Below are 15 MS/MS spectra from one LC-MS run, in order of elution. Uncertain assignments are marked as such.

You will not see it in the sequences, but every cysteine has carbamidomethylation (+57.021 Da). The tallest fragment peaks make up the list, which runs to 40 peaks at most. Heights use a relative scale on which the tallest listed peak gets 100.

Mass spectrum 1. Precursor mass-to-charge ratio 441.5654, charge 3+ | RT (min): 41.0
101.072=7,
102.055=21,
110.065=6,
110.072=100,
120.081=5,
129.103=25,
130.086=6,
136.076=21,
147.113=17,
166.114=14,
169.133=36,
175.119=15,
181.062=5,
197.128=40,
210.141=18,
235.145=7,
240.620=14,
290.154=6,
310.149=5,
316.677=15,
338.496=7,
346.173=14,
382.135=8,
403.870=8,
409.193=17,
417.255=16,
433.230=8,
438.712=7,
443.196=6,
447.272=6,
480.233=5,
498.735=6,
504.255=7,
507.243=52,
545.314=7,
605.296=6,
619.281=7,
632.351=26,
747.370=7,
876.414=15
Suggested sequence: [+26.0157]-LGIHEDSQNRK - moderate
Precursor neutral mass: 1321.674 Da
Fragment annotation: imm. Q = 101.072 | imm. E = 102.055 | imm. H = 110.072 | y1-H2O = 129.103 | y1-NH3 = 130.086 | y1 = 147.113 | a2 = 169.133 | b2 = 197.128 | y5²⁺ = 316.677 | y8³⁺ = 338.496 | b6²⁺ = 346.173 | int. HED = 382.135 | y3 = 417.255 | y7²⁺ = 438.712 | b4 = 447.272 | y8-NH3²⁺ = 498.735 | y8²⁺ = 507.243 | y4 = 545.314 | y5 = 632.351 | y6 = 747.370 | y7 = 876.414

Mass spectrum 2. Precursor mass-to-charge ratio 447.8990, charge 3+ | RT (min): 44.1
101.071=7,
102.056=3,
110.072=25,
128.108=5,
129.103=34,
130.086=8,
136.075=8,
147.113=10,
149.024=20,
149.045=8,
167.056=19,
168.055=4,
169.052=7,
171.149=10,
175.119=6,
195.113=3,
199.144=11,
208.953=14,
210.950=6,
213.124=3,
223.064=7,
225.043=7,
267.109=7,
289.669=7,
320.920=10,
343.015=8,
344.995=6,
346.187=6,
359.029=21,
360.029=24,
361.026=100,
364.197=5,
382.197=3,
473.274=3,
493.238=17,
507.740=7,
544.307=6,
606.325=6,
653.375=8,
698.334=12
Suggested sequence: [+26.0157]-VTHELQAM[+15.9949]KDK - low
Precursor neutral mass: 1340.675 Da
Fragment annotation: imm. Q = 101.071 | imm. E = 102.056 | imm. H = 110.072 | y1-H2O = 129.103 | y1-NH3 = 130.086 | y1 = 147.113 | a2 = 199.144 | b3-H2O = 346.187 | b3 = 364.197 | y4-CH4SO = 473.274 | b4 = 493.238 | y5-CH4SO = 544.307 | b5 = 606.325

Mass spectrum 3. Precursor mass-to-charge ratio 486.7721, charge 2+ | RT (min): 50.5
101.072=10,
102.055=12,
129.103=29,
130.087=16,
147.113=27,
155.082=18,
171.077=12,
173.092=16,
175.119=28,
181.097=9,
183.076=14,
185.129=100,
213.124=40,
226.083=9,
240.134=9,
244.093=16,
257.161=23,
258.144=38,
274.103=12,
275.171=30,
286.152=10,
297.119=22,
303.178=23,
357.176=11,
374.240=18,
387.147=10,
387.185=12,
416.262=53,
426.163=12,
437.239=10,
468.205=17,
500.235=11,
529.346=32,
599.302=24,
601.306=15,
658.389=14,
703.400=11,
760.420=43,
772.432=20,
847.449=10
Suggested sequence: [+26.0157]-VSGSELVQK - high
Backbone bonds with an ion: 7 of 8 | Protein match: 26S proteasome regulatory subunit 8 (PSMC5, P62195) | Precursor neutral mass: 971.530 Da | Residues whose order the peaks leave open: E5-L6
Fragment annotation: imm. Q = 101.072 | imm. E = 102.055 | y1-H2O = 129.103 | y1-NH3 = 130.087 | y1 = 147.113 | a2 = 185.129 | b2 = 213.124 | y2-H2O = 257.161 | y2-NH3 = 258.144 | int. GSE = 274.103 | y2 = 275.171 | b4 = 357.176 | y3 = 374.240 | int. GSEL = 387.185 | b5-H2O = 468.205 | b6 = 599.302 | y6 = 703.400 | y7 = 760.420 | y8 = 847.449

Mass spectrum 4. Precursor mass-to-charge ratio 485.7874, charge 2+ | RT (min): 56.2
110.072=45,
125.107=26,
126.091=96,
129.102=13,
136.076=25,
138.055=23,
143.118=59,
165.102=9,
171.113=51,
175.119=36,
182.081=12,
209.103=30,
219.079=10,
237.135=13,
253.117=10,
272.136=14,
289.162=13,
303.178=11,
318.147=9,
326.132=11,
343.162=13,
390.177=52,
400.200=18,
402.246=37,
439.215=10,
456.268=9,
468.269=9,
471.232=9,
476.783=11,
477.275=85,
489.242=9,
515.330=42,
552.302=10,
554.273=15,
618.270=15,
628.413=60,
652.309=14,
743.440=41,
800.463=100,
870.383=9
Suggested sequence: [+42.0106]-KGDLLLNR - high
Molecular formula: C42H75N13O13 | Backbone bonds with an ion: 7 of 7 | Protein match: 26S proteasome non-ATPase regulatory subunit 6 (PSMD6, Q15008) | Precursor neutral mass: 969.560 Da | Residues whose order the peaks leave open: none
Fragment annotation: a1 = 143.118 | b1 = 171.113 | y1 = 175.119 | y2-NH3 = 272.136 | y2 = 289.162 | b3-NH3 = 326.132 | b3 = 343.162 | y3 = 402.246 | b4-NH3 = 439.215 | precursor-H2O²⁺ = 476.783 | precursor-NH3²⁺ = 477.275 | y4 = 515.330 | b5-NH3 = 552.302 | y5 = 628.413 | y6 = 743.440 | y7 = 800.463

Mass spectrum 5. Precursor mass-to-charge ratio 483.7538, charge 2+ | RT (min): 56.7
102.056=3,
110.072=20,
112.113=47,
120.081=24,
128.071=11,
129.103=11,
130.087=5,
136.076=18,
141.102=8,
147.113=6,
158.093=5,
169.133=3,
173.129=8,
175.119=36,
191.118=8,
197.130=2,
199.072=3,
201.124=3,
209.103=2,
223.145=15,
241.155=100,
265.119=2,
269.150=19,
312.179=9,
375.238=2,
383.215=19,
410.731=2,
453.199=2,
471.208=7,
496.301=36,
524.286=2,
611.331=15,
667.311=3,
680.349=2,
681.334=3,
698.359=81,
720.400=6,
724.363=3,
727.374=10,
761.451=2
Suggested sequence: [+26.0157]-ELSDIAHR - high
Backbone bonds with an ion: 6 of 7 | Protein match: Fructose-bisphosphate aldolase A (ALDOA, P04075) | Precursor neutral mass: 965.493 Da | Residues whose order the peaks leave open: E1-L2
Fragment annotation: imm. E = 102.056 | imm. H = 110.072 | a1 = 128.071 | y1-NH3 = 158.093 | int. LS-CO = 173.129 | y1 = 175.119 | int. LS = 201.124 | int. AH = 209.103 | a2 = 241.155 | b2 = 269.150 | y2 = 312.179 | y3 = 383.215 | b4-H2O = 453.199 | b4 = 471.208 | y4 = 496.301 | y5 = 611.331 | y6-H2O = 680.349 | y6-NH3 = 681.334 | y6 = 698.359

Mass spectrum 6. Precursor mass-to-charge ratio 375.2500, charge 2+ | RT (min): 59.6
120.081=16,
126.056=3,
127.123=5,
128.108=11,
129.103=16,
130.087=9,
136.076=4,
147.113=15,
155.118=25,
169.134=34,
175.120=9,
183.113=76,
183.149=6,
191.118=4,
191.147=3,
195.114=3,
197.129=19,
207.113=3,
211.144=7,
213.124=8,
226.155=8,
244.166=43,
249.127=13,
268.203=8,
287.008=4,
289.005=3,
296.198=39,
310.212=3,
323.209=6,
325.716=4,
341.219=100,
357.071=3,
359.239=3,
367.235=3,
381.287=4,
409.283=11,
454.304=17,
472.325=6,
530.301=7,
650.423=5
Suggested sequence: none found
Precursor neutral mass: 748.485 Da

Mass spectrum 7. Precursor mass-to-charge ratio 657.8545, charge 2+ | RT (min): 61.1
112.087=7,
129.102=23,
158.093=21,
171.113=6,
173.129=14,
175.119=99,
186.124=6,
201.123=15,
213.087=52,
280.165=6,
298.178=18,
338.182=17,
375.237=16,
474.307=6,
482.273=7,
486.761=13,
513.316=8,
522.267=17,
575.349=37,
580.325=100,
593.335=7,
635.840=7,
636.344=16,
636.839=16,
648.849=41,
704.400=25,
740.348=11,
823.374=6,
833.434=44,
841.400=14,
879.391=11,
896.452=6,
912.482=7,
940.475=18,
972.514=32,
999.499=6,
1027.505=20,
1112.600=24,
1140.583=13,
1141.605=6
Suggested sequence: [+26.0157]-EGIREETVSLR - high
Backbone bonds with an ion: 9 of 10 | Protein match: Proteasome subunit beta type-1 (PSMB1, P20618) | Precursor neutral mass: 1313.694 Da | Residues whose order the peaks leave open: I3-R4
Fragment annotation: imm. R-NH3 = 112.087 | y1-NH3 = 158.093 | int. GI = 171.113 | int. TV-CO = 173.129 | y1 = 175.119 | int. TV = 201.123 | b2 = 213.087 | a3 = 298.178 | y3 = 375.237 | y4 = 474.307 | b4 = 482.273 | y8-NH3²⁺ = 486.761 | y5 = 575.349 | y10²⁺ = 580.325 | precursor-H2O²⁺ = 648.849 | y6 = 704.400 | b6 = 740.348 | y7 = 833.434 | b7 = 841.400 | a8 = 912.482 | b8 = 940.475 | y8-NH3 = 972.514 | b9 = 1027.505 | a10 = 1112.600 | b10 = 1140.583

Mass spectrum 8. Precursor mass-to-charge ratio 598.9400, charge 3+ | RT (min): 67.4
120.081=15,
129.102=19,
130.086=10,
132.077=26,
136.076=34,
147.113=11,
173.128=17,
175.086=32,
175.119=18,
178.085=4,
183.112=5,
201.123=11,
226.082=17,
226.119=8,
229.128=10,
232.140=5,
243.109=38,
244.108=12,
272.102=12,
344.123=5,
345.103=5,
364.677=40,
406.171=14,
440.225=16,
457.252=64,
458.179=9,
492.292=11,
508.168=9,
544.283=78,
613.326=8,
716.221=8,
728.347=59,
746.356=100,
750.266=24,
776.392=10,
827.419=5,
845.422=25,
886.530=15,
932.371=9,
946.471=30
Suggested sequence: NQYDNDVTVW[+15.9949]SPQGR - high
Molecular formula: C76H111N23O28 | Backbone bonds with an ion: 10 of 14 | Protein match: Proteasome subunit alpha type-1 (PSMA1, P25786) | Precursor neutral mass: 1793.798 Da | Residues whose order the peaks leave open: N1-Q2, D4-D6, P12-Q13
Fragment annotation: imm. Y = 136.076 | int. VT-CO = 173.128 | y1 = 175.119 | int. VT-H2O = 183.112 | int. VT = 201.123 | b2-NH3 = 226.082 | int. PQ = 226.119 | y4²⁺ = 229.128 | y2 = 232.140 | b2 = 243.109 | int. DND = 345.103 | y6-H2O²⁺ = 364.677 | b3 = 406.171 | y4-NH3 = 440.225 | y4 = 457.252 | int. YDND = 508.168 | y5 = 544.283 | y6-H2O = 728.347 | y6 = 746.356 | b6 = 750.266 | y7-H2O = 827.419 | y7 = 845.422 | b8-H2O = 932.371 | y8 = 946.471

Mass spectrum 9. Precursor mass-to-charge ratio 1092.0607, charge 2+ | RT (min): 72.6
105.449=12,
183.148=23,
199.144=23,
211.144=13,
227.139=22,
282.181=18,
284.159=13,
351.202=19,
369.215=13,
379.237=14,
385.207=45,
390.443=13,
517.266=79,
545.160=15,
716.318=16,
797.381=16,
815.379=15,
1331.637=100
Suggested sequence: [+26.0157]-TVGTPIASVPGSTNTGTVPGSEK - low
Precursor neutral mass: 2182.107 Da
Fragment annotation: int. PI-CO = 183.148 | a2 = 199.144 | int. PI = 211.144 | b2 = 227.139 | int. PIA = 282.181 | b3 = 284.159 | int. GTPI = 369.215 | b4 = 385.207 | y5 = 517.266 | y14 = 1331.637

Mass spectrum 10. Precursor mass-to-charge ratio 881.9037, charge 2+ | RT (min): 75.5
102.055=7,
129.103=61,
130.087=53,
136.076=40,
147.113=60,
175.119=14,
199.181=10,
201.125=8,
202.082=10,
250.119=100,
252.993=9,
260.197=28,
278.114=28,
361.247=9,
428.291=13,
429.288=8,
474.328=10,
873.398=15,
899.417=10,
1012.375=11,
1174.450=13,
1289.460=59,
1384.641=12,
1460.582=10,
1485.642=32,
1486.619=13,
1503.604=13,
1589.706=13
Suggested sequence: NYTDEAIETDDLTIK + a sodium ion in place of a proton (+21.982 Da) (site open) - high
Protein match: Proteasome subunit alpha type-7 (PSMA7, O14818) | Precursor neutral mass: 1761.793 Da
Fragment annotation: imm. E = 102.055 | y1-H2O = 129.103 | y1-NH3 = 130.087 | imm. Y = 136.076 | y1 = 147.113 | a2 = 250.119 | y2 = 260.197 | b2 = 278.114 | y3 = 361.247 | y4 = 474.328 | precursor-NH3²⁺ = 873.398 | b10 = 1174.450 | b11 = 1289.460 | y12 = 1384.641 | b13 = 1503.604

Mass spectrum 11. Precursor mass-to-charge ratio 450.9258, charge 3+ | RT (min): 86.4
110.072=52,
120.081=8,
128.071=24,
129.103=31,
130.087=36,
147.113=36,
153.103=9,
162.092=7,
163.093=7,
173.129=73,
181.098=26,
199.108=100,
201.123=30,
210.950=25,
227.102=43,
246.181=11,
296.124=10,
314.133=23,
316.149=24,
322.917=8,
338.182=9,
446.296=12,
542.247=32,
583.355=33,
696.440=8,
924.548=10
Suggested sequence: [+26.0157]-EASIDILHSIVK - high
Backbone bonds with an ion: 9 of 11 | Protein match: 26S proteasome non-ATPase regulatory subunit 11 (PSMD11, O00231) | Precursor neutral mass: 1349.756 Da | Residues whose order the peaks leave open: E1-A2, S9-I10
Fragment annotation: imm. H = 110.072 | a1 = 128.071 | y1-H2O = 129.103 | y1-NH3 = 130.087 | y1 = 147.113 | int. SI-CO = 173.129 | a2 = 199.108 | int. SI = 201.123 | b2 = 227.102 | y2 = 246.181 | b3-H2O = 296.124 | b3 = 314.133 | int. SID = 316.149 | int. LHS = 338.182 | y4 = 446.296 | b5 = 542.247 | y5 = 583.355 | y6 = 696.440 | y8 = 924.548

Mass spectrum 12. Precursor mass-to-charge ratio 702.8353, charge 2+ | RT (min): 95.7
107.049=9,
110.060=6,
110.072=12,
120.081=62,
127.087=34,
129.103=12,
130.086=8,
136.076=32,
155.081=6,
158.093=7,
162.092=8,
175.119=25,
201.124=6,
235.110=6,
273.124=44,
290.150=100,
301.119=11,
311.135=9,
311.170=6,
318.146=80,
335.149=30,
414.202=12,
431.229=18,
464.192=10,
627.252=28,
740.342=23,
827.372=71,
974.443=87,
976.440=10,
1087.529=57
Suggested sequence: [+26.0157]-QYLFSLYECR - moderate
Precursor neutral mass: 1403.656 Da
Fragment annotation: imm. F = 120.081 | a1 = 127.087 | imm. Y = 136.076 | b1 = 155.081 | y1-NH3 = 158.093 | y1 = 175.119 | int. SL = 201.124 | a2 = 290.150 | b2-NH3 = 301.119 | b2 = 318.146 | y2 = 335.149 | b3-NH3 = 414.202 | b3 = 431.229 | y3 = 464.192 | y4 = 627.252 | y5 = 740.342 | y6 = 827.372 | y7 = 974.443 | y8 = 1087.529

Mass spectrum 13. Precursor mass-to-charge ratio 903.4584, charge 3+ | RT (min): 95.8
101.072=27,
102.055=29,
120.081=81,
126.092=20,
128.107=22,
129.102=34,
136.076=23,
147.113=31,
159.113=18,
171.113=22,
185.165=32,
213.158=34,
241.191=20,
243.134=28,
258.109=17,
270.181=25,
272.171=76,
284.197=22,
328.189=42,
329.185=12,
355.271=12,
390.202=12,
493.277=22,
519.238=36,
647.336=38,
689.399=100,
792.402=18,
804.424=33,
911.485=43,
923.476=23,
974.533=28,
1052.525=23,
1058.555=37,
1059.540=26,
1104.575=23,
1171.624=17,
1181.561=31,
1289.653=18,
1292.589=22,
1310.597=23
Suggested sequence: [+42.0106]-KLQQELEFLEVQEEYIKDEQK - moderate
Precursor neutral mass: 2707.353 Da
Fragment annotation: imm. Q = 101.072 | imm. E = 102.055 | imm. F = 120.081 | y1-H2O = 129.102 | imm. Y = 136.076 | y1 = 147.113 | b1 = 171.113 | b2 = 284.197 | int. LEF = 390.202 | y4 = 519.238 | y5 = 647.336 | b7 = 911.485 | y7 = 923.476 | y8 = 1052.525 | b8 = 1058.555 | b9 = 1171.624 | y9 = 1181.561 | y10-NH3 = 1292.589

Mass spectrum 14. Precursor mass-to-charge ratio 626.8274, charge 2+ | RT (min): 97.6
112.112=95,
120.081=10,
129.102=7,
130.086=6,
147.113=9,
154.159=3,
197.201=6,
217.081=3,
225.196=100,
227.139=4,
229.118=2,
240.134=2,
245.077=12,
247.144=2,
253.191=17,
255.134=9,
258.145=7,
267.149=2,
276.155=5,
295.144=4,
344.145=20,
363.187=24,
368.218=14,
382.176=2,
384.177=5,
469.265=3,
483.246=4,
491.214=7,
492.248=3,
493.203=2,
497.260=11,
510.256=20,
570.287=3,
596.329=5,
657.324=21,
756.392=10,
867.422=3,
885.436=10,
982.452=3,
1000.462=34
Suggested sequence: [+26.0157]-LLDEVFFSEK - moderate
Precursor neutral mass: 1251.640 Da
Fragment annotation: a1 = 112.112 | imm. F = 120.081 | y1-H2O = 129.102 | y1-NH3 = 130.086 | y1 = 147.113 | int. SE = 217.081 | a2 = 225.196 | int. LD = 229.118 | int. DE = 245.077 | int. VF = 247.144 | b2 = 253.191 | y2-H2O = 258.145 | int. FF-CO = 267.149 | y2 = 276.155 | int. FF = 295.144 | int. DEV = 344.145 | y3 = 363.187 | b3 = 368.218 | int. FFS = 382.176 | a4 = 469.265 | int. DEVF = 491.214 | y4-H2O = 492.248 | b4 = 497.260 | y4 = 510.256 | b5 = 596.329 | y5 = 657.324 | y6 = 756.392 | y7-H2O = 867.422 | y7 = 885.436 | y8-H2O = 982.452 | y8 = 1000.462

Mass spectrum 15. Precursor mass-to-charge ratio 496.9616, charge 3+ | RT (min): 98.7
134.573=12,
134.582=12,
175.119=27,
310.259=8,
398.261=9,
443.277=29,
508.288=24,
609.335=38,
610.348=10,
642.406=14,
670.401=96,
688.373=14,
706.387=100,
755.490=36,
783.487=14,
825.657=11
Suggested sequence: [+26.0157]-RFILNLPTFSVR - high
Backbone bonds with an ion: 6 of 11 | Protein match: Proteasome subunit beta type-2 (PSMB2, P49721) | Precursor neutral mass: 1487.863 Da | Residues whose order the peaks leave open: R1-I3, L4-N5, F9-V11
Fragment annotation: y1 = 175.119 | b3 = 443.277 | y4 = 508.288 | y5 = 609.335 | a5 = 642.406 | b5 = 670.401 | y6-H2O = 688.373 | y6 = 706.387 | a6 = 755.490 | b6 = 783.487

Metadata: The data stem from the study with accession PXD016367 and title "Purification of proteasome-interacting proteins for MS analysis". The sample was taken from Homo sapiens. The study screens for proteins that interact with the proteasome in human HCT116 cells. Cells with an endogenous PSMD6-EGFP-3xFLAG knock-in and untagged wild-type cells were formaldehyde cross-linked, and proteasome complexes were affinity-purified with anti-FLAG beads for LC-MS/MS, with wild type as the background control. Sample details: strain: HCT116; material: cells; genotype: PSMD6-EGFP-3xFLAG knock-in (homozygous); treatment: formaldehyde cross-linking 0.2%; extract: anti-FLAG pull-down, FLAG peptide elution. Protein digestion was performed with trypsin. Peptides were fragmented with HCD and the spectra were recorded on Q Exactive.